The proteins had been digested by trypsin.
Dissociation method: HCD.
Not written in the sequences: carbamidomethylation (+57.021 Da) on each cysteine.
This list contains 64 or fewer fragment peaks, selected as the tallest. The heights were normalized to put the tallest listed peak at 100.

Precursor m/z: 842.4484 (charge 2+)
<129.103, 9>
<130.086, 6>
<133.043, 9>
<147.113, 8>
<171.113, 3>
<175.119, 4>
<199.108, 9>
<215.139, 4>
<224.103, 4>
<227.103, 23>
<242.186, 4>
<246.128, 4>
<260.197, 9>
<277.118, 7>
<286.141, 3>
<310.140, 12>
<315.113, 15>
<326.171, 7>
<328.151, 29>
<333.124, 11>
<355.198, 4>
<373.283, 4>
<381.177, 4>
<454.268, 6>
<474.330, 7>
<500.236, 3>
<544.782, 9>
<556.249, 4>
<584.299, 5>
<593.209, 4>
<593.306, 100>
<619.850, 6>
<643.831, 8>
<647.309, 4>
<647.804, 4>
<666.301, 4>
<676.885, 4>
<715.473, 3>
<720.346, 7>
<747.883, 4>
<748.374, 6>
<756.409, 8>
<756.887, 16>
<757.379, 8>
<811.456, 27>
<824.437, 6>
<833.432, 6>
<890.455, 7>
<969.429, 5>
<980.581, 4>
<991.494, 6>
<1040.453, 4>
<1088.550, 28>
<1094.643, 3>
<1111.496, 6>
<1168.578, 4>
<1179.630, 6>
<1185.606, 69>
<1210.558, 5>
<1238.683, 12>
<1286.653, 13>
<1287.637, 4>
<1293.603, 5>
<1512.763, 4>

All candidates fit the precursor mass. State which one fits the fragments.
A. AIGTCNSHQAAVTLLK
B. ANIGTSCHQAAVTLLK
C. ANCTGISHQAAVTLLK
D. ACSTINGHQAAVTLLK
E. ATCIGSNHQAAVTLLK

Option E. The b and y ion matches total 11 for A, 11 for B, 11 for C, 11 for D and 16 for E.

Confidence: very strong
Ion assignments: 129.103 y1-H2O, 130.086 y1-NH3, 133.043 imm. C(cam), 147.113 y1, 242.186 y2-H2O, 260.197 y2, 315.113 b3-H2O, 333.124 b3, 373.283 y3, 474.330 y4, 556.249 b11(2+), 619.850 y12(2+), 647.309 b13-H2O(2+), 647.804 b13-NH3(2+), 715.473 y7, 747.883 y14-NH3(2+), 756.409 y14(2+), 833.432 p-H2O(2+), 969.429 b9, 980.581 y9, 1040.453 b10, 1094.643 y10, 1111.496 b11, 1210.558 b12, 1238.683 y12, 1293.603 b13-H2O
Another precursor seems to contribute: TAPETPPTGITCANVR [z=2] - 175.119 y1, 500.236 b5, 720.346 y6, 890.455 y8, 1088.550 y10, 1185.606 y11, 1286.653 y12